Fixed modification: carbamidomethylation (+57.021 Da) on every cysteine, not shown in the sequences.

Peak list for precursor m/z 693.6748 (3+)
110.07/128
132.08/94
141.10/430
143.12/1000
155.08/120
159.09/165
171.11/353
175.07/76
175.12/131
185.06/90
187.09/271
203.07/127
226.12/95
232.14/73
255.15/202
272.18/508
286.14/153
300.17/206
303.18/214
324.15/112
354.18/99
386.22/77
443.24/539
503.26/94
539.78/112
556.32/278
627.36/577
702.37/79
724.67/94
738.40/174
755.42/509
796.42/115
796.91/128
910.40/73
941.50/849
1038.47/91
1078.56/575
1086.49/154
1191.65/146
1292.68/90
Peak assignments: 175.12: y_1, 272.18: y_2, 386.22: y_3, 443.24: y_4, 556.32: y_5, 627.36: y_6, 755.42: y_7, 941.50: y_8, 1078.56: y_9, 539.78: y_9^2+, 1191.65: y_10, 796.42: y_14^2+, 171.11: b_2, 286.14: b_3, 255.15: y_2-NH3, 738.40: y_7-NH3, 702.37: y_12-NH3^2+, 143.12: a_2, 175.07: internal-DS-CO, 185.06: internal-DS-H2O, 203.07: internal-DS, 324.15: internal-HW, 110.07: imm H, 159.09: imm W
Suggested sequence: GLDSDGNQTLHWQAIGNPR (prob. 99%)
PTMs: none
Calculated mass: 2077.9930 Da
Precursor error: +4.6 ppm
Explained intensity: 75%
Backbone bonds with an ion: 13 of 18
Source protein: Somatomedin-B and thrombospondin type-1 domain-containing protein (SBSPON, Q8IVN8)
Residues: 221-239
Organism: Homo sapiens
Residues whose order the peaks leave open: G1-L2, S4-D5, G6-T9

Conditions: This one is from Homo sapiens. Fragmentation type: HCD.